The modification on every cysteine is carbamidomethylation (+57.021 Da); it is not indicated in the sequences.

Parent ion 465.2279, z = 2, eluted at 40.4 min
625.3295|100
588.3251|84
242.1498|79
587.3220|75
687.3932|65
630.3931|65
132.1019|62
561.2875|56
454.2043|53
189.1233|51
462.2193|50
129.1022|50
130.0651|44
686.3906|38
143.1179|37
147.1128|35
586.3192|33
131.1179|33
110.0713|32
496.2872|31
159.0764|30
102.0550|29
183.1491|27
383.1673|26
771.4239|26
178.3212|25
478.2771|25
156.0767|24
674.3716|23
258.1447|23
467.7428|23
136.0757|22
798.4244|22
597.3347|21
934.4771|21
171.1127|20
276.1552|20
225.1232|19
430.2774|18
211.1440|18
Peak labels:
| m/z | ion |
|---|---|
| 132.1019 | y1 |
| 189.1233 | y2 |
| 383.1673 | b4 |
| 454.2043 | b5 |
| 171.1127 | y2-H2O |
| 110.0713 | immonium H |
Match: SSAHAWTGL, 80%
Neutral mass: 928.441 Da

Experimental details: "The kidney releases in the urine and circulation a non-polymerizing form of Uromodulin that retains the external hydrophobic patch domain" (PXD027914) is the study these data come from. Experimental condition: organism: Homo sapiens; method: Orbitrap Fusion Lumos, trypsin digest, EThcD. The sample was digested using trypsin. For these spectra the fragmentation method was HCD.